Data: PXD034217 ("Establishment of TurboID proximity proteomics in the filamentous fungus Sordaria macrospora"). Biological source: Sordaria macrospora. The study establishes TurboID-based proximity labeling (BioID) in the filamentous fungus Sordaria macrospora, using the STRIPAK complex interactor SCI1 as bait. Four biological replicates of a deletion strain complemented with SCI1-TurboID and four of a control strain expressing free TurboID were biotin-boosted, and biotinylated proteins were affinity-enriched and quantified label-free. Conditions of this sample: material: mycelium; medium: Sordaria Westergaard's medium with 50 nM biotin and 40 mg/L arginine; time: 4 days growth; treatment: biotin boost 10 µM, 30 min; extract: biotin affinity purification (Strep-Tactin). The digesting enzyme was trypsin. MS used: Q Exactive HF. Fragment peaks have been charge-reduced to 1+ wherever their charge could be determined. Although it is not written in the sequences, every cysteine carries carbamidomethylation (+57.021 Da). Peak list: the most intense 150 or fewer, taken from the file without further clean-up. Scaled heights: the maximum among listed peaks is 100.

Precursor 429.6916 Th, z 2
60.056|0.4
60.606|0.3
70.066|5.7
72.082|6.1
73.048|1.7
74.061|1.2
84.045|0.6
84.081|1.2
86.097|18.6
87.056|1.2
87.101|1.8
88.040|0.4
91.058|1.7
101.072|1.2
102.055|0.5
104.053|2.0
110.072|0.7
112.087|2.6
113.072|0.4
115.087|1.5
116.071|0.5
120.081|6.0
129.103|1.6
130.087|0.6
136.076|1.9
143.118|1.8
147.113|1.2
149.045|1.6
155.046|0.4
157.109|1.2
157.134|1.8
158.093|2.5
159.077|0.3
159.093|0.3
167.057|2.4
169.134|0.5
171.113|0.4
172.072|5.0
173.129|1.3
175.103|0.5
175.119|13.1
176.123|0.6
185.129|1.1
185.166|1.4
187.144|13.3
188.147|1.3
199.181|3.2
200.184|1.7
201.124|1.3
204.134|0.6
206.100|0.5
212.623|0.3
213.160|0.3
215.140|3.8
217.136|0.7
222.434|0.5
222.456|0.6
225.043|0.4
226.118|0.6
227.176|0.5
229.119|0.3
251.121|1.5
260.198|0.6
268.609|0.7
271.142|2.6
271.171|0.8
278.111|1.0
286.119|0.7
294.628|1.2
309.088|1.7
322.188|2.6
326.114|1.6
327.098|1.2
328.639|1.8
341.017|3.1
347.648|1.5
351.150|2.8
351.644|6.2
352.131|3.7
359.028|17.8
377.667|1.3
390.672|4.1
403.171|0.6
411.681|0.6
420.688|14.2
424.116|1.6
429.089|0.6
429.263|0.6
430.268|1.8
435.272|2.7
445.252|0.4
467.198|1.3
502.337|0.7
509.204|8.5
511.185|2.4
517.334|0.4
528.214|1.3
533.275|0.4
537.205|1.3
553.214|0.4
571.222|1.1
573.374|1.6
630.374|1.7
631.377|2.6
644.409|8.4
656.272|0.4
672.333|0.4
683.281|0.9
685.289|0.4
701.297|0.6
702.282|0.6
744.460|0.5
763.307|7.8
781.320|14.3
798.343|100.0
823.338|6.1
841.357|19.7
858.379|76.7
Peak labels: 72.08 immonium V, 86.10 immonium L/I, 87.06 a1, 87.10 immonium L/I isotope, 112.09 immonium R-NH3, 120.08 immonium F, 155.05 b2-NH3, 157.11 y1-H2O, 158.09 y1-NH3, 172.07 b2, 175.12 y1, 176.12 y1 isotope, 271.14 b3, 286.12 y4-NH3(2+), 294.63 y4(2+), 322.19 y2, 420.69 prec-H2O(2+), 424.12 b4, 435.27 y3, 509.20 a5, 537.21 b5, 571.22 y4-NH3, 858.38 prec
Peptide: NGVDIFR + a calcium ion in place of two protons (+37.947 Da) (site open), 0.70 or other, 0.30